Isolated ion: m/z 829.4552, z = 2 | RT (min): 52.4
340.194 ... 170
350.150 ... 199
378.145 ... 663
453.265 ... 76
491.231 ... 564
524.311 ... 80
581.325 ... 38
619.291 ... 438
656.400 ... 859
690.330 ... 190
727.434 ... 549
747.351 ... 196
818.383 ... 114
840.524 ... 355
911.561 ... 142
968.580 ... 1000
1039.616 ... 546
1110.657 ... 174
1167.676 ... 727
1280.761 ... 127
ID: (+27.99)-FAMLGAAGAIAPEILGK (90%)
Modifications: formylation on the N-terminus
Calculated monoisotopic mass: 1656.8909 Da
Precursor error: +3.0 ppm
Intensity explained: 95%
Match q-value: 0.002
Measured neutral mass: 1656.896 Da
Order not shown by the fragments: F1-M3, P12-K17
Assignments: [(350.150, "a3"), (378.145, "b3"), (491.231, "b4"), (619.291, "b6"), (656.400, "y6"), (690.330, "b7"), (727.434, "y7"), (747.351, "b8"), (818.383, "b9"), (840.524, "y8"), (911.561, "y9"), (968.580, "y10"), (1039.616, "y11"), (1110.657, "y12"), (1167.676, "y13"), (1280.761, "y14")]

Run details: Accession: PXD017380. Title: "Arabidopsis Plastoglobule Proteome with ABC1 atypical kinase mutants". Species: Arabidopsis thaliana. Sample details: strain: Col-0; time: 2.5 weeks growth; medium: soil, 16 hour photoperiod. Digestion was done with trypsin. Spectrometer: Q Exactive.